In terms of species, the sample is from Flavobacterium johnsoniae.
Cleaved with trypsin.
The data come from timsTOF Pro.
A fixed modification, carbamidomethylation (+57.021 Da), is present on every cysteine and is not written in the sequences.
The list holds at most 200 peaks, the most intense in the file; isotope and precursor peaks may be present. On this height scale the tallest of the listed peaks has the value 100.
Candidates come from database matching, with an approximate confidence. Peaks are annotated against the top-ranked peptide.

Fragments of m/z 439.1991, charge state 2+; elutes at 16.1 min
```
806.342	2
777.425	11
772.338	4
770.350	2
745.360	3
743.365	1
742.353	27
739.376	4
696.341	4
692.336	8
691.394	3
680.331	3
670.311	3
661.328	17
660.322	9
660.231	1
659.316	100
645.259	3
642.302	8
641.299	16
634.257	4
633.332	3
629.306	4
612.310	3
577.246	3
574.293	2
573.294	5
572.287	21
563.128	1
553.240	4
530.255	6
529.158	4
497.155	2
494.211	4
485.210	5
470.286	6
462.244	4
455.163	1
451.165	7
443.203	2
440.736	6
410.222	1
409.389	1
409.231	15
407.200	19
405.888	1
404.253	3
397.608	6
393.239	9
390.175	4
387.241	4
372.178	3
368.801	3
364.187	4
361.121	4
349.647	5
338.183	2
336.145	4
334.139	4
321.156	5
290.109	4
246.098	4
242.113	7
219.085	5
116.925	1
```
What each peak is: 338.183 is y2, 572.287 is y4, 659.316 is y5, 806.342 is y6, 321.156 is y2-NH3, 641.299 is y5-H2O, 742.353 is y6-CH4SO, 242.113 is b3-CH4SO, 451.165 is b4-H2O, 407.200 is precursor-CH4SO 2+, 573.294 is y4 isotope, 574.293 is y4 2nd isotope, 642.302 is y5-H2O isotope, 660.322 is y5 isotope
Possible identities:
1. AM(ox)SYAYR (confident)
Molecular formula: C38H56N10O12S; Calculated monoisotopic mass: 876.3800 Da; Backbone bonds with an ion: 4 of 6; Protein match: Large ribosomal subunit protein bL20 (rplT, A5FP04); Stretches of unproven order: Y4-A5, Y6-R7